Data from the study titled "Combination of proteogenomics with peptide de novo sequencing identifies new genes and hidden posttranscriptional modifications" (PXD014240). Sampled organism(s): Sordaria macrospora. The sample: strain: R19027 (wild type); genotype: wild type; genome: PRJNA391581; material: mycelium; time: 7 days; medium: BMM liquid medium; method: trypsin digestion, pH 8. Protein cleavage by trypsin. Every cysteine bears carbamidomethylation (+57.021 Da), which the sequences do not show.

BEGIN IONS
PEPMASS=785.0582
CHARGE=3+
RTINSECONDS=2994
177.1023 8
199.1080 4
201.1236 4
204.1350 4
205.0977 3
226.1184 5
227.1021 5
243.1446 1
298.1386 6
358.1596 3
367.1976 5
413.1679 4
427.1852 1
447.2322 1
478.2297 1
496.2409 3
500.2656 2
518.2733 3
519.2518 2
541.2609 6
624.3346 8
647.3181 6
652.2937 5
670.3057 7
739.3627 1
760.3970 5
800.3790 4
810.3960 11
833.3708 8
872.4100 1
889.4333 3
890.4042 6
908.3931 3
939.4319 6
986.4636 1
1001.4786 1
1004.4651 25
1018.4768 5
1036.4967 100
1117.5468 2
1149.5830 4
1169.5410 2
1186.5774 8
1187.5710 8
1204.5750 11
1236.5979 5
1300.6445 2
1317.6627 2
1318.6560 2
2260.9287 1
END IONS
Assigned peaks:
| m/z | ion |
|---|---|
| 204.14 | y2 +GK |
| 367.20 | y3 +Y |
| 496.24 | y4 +E |
| 624.33 | y5 +K |
| 739.36 | y6 +D |
| 810.40 | y7 +A |
| 939.43 | y8 +E |
| 1036.50 | y9 +P |
| 1149.58 | y10 +L |
| 1236.60 | y11 +S |
| 205.10 | b2 +GF |
| 447.23 | b4 +NK |
| 518.27 | b5 +A |
| 647.32 | b6 +E |
| 760.40 | b7 +L |
| 889.43 | b8 +E |
| 1004.47 | b9 +D |
| 1117.55 | b10 +L |
| 1204.58 | b11 +S |
| 1317.66 | b12 +L |
| 478.23 | y4-H2O |
| 1018.48 | y9-H2O |
| 500.27 | b5-H2O |
| 872.41 | b8-NH3 |
| 986.46 | b9-H2O |
| 1186.58 | b11-H2O |
| 1187.57 | b11-NH3 |
| 1300.64 | b12-NH3 |
| 177.10 | a2 |
| 199.11 | PE-CO internal |
| 201.12 | LS internal |
| 227.10 | PE internal |
| 243.14 | NK internal |
| 298.14 | PEA internal |
| 358.16 | LED internal |
| 413.17 | PEAD internal |
| 541.26 | PEADK internal |
| 670.31 | PEADKE internal |
| 1318.66 | b12 M+1 |
ID: GFNKAELEDLSLPEADKEYGK
Estimated confidence: secure, 99%
Mods: none; Chemical formula: C104H161N25O37; Theoretical neutral mass: 2352.1485 Da; Matched intensity: 88%; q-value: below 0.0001; Observed mass: 2352.153 Da; Residues the ladder does not order: G1-F2, N3-K4, G20-K21